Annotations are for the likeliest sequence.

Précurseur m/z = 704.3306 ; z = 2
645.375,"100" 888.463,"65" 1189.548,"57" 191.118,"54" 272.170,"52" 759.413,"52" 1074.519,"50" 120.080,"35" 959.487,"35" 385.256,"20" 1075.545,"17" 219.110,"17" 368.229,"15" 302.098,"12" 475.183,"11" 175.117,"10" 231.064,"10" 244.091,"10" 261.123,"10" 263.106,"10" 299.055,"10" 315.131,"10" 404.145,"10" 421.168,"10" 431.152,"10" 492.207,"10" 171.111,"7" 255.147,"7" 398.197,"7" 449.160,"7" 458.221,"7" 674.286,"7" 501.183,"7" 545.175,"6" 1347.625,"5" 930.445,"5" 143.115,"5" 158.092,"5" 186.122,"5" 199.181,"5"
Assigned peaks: 645.375 is y5 | 888.463 is y7 | 1189.548 is y10 | 191.118 is a2 | 272.170 is y2 | 759.413 is y6 | 1074.519 is y9 | 120.080 is imm. F | 959.487 is y8 | 385.256 is y3 | 219.110 is b2 | 368.229 is y3-17 | 302.098 is int(DDA) | 175.117 is y1 | 244.091 is int(EN) | 261.123 is int(PY) | 315.131 is int(AEN) | 421.168 is a4 | 431.152 is b4-18 | 255.147 is y2-17 | 449.160 is b4 | 158.092 is y1-17
Call: AFDDAENPYLPR
Confidence in the match: 99%
Mods: none; Mass error: +0.0 ppm; Explained intensity: 82%; Bond coverage: 9 of 11; Protein: Asparagine synthetase [glutamine-hydrolyzing] (LOC101504705, A0A1S2Y7X5); Residues: 432-443; Order not shown by the fragments: A1-F2, P8-Y9

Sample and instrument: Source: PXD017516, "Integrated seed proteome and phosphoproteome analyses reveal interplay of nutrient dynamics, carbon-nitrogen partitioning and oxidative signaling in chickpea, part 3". Sample organism: Cicer arietinum. Protein cleavage by trypsin. Which instrument? TripleTOF 6600.